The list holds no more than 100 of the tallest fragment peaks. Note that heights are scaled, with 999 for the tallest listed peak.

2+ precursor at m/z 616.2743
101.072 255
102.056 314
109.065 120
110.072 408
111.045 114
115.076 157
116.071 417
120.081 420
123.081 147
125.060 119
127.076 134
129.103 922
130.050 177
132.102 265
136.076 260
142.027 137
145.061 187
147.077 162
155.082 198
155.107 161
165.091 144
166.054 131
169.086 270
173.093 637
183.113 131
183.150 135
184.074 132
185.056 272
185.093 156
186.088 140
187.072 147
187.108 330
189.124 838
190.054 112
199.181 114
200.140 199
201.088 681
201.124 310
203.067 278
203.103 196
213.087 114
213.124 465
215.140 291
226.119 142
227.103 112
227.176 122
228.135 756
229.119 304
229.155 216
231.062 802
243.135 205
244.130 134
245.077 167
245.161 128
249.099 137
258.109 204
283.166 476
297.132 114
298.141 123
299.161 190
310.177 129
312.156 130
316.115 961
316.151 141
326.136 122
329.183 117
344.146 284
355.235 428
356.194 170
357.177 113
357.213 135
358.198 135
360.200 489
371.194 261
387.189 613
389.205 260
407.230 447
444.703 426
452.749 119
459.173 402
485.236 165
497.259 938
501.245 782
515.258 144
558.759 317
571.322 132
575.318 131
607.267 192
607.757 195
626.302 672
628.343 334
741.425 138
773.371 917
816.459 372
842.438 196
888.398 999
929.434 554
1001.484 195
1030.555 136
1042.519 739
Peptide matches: {"DDLDFEHRQG": "almost certain"}
PTMs: none | Formula: C51H74N16O20 | Precursor mass error: +6.1 ppm | Matched intensity: 35% | Cleavages seen: 7 of 9 | Organism: Mus musculus | Neutral mass: 1230.534 Da | Order not fixed by the main ion series: R8-G10
Peak identities:
imm(Q) 101.072
imm(E) 102.056
imm(H) 110.072
imm(F) 120.081
y2-H2O 186.088
y2-NH3 187.072
a2 203.067
b2 231.062
a3 316.151
b3-H2O 326.136
b3 344.146
y3 360.200
y6²⁺ 387.189
y7²⁺ 444.703
b4 459.173
y4 497.259
y8²⁺ 501.245
y9²⁺ 558.759
precursor-H2O²⁺ 607.267
precursor-NH3²⁺ 607.757
y5 626.302
y6 773.371
y7 888.398
y8 1001.484

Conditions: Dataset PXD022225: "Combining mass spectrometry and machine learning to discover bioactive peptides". Organism(s): Mus musculus. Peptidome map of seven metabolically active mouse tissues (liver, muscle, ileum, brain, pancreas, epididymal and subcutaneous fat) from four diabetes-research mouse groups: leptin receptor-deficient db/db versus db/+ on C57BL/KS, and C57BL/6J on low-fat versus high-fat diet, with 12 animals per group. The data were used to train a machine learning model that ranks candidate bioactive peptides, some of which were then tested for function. Sample conditions: material: brain; strain: C57BL/KS; genotype: Lepr db/+; health: lean control; time: age 15 weeks. The peptides under study were measured in the absence of a protease digestion step. Spectra were acquired by HCD fragmentation.